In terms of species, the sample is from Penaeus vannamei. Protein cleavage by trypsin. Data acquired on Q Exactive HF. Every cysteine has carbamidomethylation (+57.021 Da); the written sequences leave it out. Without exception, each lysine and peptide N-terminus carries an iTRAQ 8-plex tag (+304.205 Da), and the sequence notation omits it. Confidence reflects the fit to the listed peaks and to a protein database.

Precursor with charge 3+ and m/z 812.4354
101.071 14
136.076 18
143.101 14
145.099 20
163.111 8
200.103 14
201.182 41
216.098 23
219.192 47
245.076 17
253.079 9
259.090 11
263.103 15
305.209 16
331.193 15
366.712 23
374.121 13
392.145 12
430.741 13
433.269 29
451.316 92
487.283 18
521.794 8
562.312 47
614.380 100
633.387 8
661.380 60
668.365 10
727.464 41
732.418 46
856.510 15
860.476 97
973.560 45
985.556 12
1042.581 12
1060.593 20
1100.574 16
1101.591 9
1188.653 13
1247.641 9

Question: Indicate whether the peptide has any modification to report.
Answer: Negative.

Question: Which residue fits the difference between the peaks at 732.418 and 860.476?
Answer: Here the gap is 128.058, a match for glutamine (Q) with its residue mass of 128.059.

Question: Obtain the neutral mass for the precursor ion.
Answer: Multiplying (m/z − 1.00728) by 3 gives a neutral mass of 2434.284 Da.

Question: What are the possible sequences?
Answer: QEVAQLSQFDEELYK 99%

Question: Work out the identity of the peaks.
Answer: imm(Q) 101.071 | imm(Y) 136.076 | internal-AQ 200.103 | internal-SQ 216.098 | internal-DE 245.076 | internal-EE 259.090 | internal-FD 263.103 | cleaved tag 305.209 | internal-DEE 374.121 | internal-FDE 392.145 | b1 433.269 | y1 451.316 | b2 562.312 | y2 614.380 | a3 633.387 | b3 661.380 | y3 727.464 | b4 732.418 | y4 856.510 | b5 860.476 | b6 973.560 | y5 985.556 | b7-H2O 1042.581 | b7 1060.593 | y6 1100.574 | b8 1188.653 | y7 1247.641

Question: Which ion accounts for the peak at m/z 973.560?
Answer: Peak at m/z 973.560, assigned b6: the first 6 residues (QEVAQL), charge 1+.